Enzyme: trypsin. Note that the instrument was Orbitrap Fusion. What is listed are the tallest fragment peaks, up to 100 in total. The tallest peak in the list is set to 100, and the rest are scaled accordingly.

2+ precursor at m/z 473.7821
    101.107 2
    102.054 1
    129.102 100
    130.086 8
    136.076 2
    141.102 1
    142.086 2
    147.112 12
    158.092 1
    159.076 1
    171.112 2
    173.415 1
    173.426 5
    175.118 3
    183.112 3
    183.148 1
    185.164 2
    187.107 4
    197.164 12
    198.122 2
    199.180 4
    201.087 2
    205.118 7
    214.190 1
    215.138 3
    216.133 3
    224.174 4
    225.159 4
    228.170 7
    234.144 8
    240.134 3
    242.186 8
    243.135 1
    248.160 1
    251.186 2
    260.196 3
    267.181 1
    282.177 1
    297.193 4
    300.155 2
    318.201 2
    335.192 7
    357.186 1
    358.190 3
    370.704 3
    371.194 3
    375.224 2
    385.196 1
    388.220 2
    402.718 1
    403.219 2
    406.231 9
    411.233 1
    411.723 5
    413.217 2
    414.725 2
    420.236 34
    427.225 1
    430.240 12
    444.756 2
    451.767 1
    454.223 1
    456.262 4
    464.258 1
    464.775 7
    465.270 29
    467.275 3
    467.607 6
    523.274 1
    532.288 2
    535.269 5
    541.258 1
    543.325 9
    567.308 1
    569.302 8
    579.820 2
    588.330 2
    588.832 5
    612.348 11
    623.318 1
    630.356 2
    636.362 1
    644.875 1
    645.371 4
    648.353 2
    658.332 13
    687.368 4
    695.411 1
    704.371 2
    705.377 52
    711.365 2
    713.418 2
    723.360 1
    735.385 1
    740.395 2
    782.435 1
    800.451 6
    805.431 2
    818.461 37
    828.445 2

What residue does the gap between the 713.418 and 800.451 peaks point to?
Observed 87.033, residue mass 87.032, matched to serine (S).

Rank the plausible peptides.
1. KLGLEATSK (0.99)

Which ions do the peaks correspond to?
129.102 -> y1-H2O | 705.377 -> y7 | 818.461 -> y8 | 465.270 -> precursor-NH3 2+ | 147.112 -> y1 | 406.231 -> y4 | 130.086 -> y1-NH3 | 242.186 -> b2 | 234.144 -> y2 | 464.775 -> precursor-H2O 2+ | 335.192 -> y3 | 800.451 -> b8 | 535.269 -> y5 | 225.159 -> b2-NH3 | 224.174 -> b2-H2O | 687.368 -> y7-H2O | 216.133 -> y2-H2O | 371.194 -> GLEA internal | 101.107 -> a1 | 648.353 -> y6 | 713.418 -> b7 | 388.220 -> y4-H2O | 300.155 -> GLE internal | 782.435 -> b8-H2O | 282.177 -> b3-NH3 | 102.054 -> imm E | 214.190 -> a2 | 695.411 -> b7-H2O